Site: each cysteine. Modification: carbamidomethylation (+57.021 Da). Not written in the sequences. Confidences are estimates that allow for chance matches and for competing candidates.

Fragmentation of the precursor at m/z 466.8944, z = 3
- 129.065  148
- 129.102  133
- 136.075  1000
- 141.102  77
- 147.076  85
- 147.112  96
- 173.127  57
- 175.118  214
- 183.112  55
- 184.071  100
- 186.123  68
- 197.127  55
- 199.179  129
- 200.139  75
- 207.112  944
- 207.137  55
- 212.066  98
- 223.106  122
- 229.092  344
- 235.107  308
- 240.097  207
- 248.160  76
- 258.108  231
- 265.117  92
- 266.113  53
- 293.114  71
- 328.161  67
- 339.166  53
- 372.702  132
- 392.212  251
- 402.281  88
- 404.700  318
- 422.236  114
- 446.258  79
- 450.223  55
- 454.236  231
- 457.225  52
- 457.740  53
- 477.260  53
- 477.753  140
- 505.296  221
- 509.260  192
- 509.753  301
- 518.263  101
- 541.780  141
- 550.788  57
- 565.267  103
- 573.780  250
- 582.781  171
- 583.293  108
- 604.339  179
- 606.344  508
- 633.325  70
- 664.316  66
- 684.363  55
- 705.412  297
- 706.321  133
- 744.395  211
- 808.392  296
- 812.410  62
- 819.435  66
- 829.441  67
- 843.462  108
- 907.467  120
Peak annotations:
136.075: Y immonium
207.112: a2
404.700: y7^2+
235.107: b2
509.753: y9-17^2+
808.392: y7
573.780: y10-18^2+
258.108: int EQ
454.236: y8^2+
175.118: y1
744.395: y7-64
240.097: int EQ-18
509.260: y9-18^2+
604.339: y5
582.781: y10^2+
372.702: y7-64^2+
907.467: y8
422.236: y8-64^2+
843.462: y8-64
518.263: y9^2+
265.117: int YE-28
402.281: y3
293.114: int YE
664.316: y11^2+
550.788: y10-64^2+
First choice: AYEQVGM[Oxidation]SDVKR
Confidence: 99%
Close rivals: none
Monoisotopic mass: 1397.6609 Da
Error: +0.3 ppm
Cleavages seen: 8 of 11
Source protein: DnaJ homolog subfamily C member 2 (dnj-11, Q94216)
Residues: 152-163
Organism: Caenorhabditis elegans
Observed mass: 1397.661 Da
Residues the ladder does not order: G6-M7, S8-D9, V10-K11

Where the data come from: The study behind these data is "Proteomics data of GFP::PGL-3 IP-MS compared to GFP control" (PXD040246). This sample is of Caenorhabditis elegans origin. Sample conditions: material: embryos; treatment: heat stress (26 °C); extract: GFP-Trap immunoprecipitation. Cleavage enzyme: trypsin. Which instrument and fragmentation? Orbitrap Exploris 480 and HCD.